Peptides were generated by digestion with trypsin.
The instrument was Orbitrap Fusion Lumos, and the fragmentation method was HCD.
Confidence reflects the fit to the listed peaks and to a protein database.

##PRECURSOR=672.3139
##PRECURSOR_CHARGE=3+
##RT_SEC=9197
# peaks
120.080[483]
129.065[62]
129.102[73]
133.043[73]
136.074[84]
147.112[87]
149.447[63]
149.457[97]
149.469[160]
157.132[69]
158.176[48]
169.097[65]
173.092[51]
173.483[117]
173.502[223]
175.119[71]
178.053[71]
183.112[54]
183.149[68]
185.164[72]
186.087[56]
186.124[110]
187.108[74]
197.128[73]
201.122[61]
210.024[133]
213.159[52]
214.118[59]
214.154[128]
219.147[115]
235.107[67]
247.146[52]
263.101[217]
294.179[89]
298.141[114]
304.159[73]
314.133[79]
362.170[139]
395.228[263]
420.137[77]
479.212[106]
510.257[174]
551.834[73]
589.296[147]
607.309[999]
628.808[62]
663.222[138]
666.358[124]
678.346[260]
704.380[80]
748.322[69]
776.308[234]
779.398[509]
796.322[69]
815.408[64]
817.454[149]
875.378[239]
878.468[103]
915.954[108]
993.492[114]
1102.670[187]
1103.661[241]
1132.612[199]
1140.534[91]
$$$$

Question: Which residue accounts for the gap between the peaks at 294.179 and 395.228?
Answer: Gap 101.049: threonine (T), residue mass 101.048.

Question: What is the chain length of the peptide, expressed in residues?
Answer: It has 18 residues.

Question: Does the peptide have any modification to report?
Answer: Yes, modified as follows: carbamidomethylation on C4, carbamidomethylation on C5 and deamidation on N15.

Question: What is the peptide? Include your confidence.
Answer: GADC[Carbamidomethyl]C[Carbamidomethyl]VLVFDVTAPN[Deamidated]TFK
Est. probability: 0.99

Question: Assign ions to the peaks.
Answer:
- 607.309: y5
- 779.398: y7
- 120.080: immonium F
- 395.228: y3
- 678.346: y6
- 875.378: b8
- 776.308: b7
- 263.101: internal-FD
- 510.257: y4
- 589.296: y5-H2O
- 362.170: internal-VFD
- 663.222: b6
- 993.492: y9
- 878.468: y8
- 294.179: y2
- 147.112: y1
- 314.133: internal-PN[Deamidated]T
- 420.137: internal-C[Carbamidomethyl]C[Carbamidomethyl]V
- 304.159: y5²⁺
- 133.043: immonium C(cam)
- 129.102: y1-H2O
- 185.164: internal-VL-CO
- 235.107: internal-FD-CO
- 169.097: internal-AP
- 129.065: b2
- 201.122: internal-VT
- 183.112: internal-VT-H2O
- 213.159: internal-VL
- 247.146: internal-VF
- 173.092: internal-TA